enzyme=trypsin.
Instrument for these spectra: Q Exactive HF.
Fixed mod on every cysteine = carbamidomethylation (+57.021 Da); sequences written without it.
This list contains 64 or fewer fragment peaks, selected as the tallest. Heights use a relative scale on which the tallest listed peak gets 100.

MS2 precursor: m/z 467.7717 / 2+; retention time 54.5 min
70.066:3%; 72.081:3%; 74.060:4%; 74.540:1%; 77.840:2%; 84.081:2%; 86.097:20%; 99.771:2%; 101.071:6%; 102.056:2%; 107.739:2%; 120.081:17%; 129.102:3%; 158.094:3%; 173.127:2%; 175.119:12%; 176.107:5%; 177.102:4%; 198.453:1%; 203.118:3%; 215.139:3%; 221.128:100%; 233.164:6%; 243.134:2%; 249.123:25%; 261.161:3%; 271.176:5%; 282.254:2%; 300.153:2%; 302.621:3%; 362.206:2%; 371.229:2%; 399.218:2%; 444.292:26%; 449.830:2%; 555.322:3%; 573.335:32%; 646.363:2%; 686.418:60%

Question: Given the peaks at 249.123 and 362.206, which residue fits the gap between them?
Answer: The spacing of 113.083 matches leucine or isoleucine (L/I), whose residue mass is 113.084.

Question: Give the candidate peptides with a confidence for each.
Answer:
1. TFLEGVIR (0.99)

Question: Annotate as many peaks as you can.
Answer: 72.081 = immonium V, 74.060 = a1, 86.097 = immonium L/I, 102.056 = immonium E, 120.081 = immonium F, 158.094 = y1-17, 175.119 = y1, 215.139 = internal LE-28, 221.128 = a2, 233.164 = internal FL-28, 243.134 = internal LE, 249.123 = b2, 261.161 = internal FL, 271.176 = y2-17, 300.153 = internal LEG, 362.206 = b3, 444.292 = y4, 555.322 = y5-18, 573.335 = y5, 686.418 = y6